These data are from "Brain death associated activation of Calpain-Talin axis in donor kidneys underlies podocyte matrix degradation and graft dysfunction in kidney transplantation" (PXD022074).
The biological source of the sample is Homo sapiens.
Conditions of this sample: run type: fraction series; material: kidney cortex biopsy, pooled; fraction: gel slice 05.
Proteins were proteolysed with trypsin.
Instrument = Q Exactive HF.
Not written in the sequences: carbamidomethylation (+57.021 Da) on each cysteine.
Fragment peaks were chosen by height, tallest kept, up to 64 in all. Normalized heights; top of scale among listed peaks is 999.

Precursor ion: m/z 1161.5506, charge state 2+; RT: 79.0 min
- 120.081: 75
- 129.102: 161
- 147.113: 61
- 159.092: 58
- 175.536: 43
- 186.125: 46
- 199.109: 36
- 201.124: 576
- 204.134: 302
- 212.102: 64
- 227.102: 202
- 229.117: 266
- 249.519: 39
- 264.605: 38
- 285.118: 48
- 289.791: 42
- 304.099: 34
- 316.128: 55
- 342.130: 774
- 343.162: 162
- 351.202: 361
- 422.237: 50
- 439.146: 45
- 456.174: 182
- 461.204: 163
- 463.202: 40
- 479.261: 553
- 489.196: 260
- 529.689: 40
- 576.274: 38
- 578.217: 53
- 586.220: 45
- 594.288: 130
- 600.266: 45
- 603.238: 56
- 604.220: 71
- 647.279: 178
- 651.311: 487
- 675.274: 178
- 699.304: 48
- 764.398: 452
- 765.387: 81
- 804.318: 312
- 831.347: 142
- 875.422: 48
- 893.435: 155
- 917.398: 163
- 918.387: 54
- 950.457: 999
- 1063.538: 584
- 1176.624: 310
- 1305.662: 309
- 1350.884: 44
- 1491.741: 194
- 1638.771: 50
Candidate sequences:
1. DLNPEDFWEIIGELGDGAFGK (confidence 99%)
Molecular formula: C106H152N24O35
Mass error: +0.6 ppm
Intensity explained: 86%
Cleavages seen: 16 of 20
Protein: STE20-like serine/threonine-protein kinase (SLK, Q9H2G2)
Location: 27-47
Ion assignments:
ion	m/z
immonium F	120.081
y1-H2O	129.102
y1	147.113
immonium W	159.092
y2-H2O	186.125
PE-CO internal	199.109
a2	201.124
y2	204.134
NP internal	212.102
PE internal	227.102
b2	229.117
WE internal	316.128
PED internal	342.130
b3	343.162
y3	351.202
y4	422.237
NPED internal	456.174
y5	479.261
PEDF internal	489.196
y6-H2O	576.274
y6	594.288
y7	651.311
PEDFW internal	675.274
y8	764.398
PEDFWE internal	804.318
b7	831.347
y9-H2O	875.422
y9	893.435
y10	950.457
y11	1063.538
y12	1176.624
y13	1305.662
y14	1491.741